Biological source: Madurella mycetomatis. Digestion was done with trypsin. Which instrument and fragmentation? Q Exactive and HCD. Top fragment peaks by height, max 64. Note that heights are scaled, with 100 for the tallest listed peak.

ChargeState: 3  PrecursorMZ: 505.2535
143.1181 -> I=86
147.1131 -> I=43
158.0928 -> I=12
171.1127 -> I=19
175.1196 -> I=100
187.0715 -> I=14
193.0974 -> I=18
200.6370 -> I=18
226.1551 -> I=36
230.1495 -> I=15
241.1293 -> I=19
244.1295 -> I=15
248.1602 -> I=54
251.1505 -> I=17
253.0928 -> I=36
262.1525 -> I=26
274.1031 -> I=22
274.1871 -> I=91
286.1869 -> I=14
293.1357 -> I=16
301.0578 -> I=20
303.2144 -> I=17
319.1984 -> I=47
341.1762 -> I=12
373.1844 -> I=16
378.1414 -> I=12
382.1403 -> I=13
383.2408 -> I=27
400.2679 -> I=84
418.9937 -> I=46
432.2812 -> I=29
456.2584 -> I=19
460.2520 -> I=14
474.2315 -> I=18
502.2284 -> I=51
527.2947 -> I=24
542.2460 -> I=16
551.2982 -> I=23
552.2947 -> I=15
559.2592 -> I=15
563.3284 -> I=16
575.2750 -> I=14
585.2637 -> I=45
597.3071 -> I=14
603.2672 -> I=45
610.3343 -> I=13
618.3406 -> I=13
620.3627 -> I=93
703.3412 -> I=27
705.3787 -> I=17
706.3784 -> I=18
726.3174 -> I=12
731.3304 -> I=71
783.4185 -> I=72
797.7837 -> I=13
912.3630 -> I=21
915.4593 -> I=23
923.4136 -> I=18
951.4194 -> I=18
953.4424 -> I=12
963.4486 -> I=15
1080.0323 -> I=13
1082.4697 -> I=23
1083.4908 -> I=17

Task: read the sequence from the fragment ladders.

The 3+ precursor at m/z 505.2535 corresponds to a neutral mass of 1512.739 Da.

y-ion series, C-terminus onward, starting at 19.018 (water plus a proton):
y1 147.1131: +128.0953 = K
y2 248.1602: +101.0471 = T
y3 319.1984: +71.0382 = A
y4 432.2812: +113.0828 = L/I
y ion 618.3406: +186.0594 = a gap that fits W, or A + D, or E + G (order open)
y ion 705.3787: +87.0381 = S
y ion 963.4486: +258.0699 = a mass that would fit E + E
Final y -> MH+: 550.30 = a stretch of undetermined residues

b fragments, read from the N-terminus, starting with one proton (1.007):
b2 171.1127: +170.1054 = a gap that fits A + V, or G + L/I (order open)
b ion 551.2982: +380.1855 = a stretch of undetermined residues
b ion 953.4424: +402.1442 = a stretch of undetermined residues
b ion 1082.4697: +129.0273 = E

Given the precursor mass, the b ion at 953.4424 and the y ion at 618.3406 break bonds that are 57.03 apart: G

These steps get as far as [170.1054 Da][380.1855 Da][258.0699 Da]SGELATK, leaving the gaps open. L stands for leucine or isoleucine, which have the same mass.

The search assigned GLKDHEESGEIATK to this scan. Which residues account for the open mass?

170.1054 Da is GL, whose residues add up to 170.106.
380.1855 Da is KDH, whose residues add up to 380.181.
258.0699 Da is EE, whose residues add up to 258.085.
Calculated mass 1512.742 Da; observed 1512.739 Da.

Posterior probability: 0.99
Ions assigned:
143.12 → a2
147.11 → y1
171.11 → b2
230.15 → y2-H2O
248.16 → y2
274.10 → int. ESG
319.20 → y3
432.28 → y4
542.25 → y10-NH3^2
551.30 → b5
618.34 → y6
705.38 → y7
953.44 → b9
963.45 → y9
1082.47 → b10
1083.49 → y10-NH3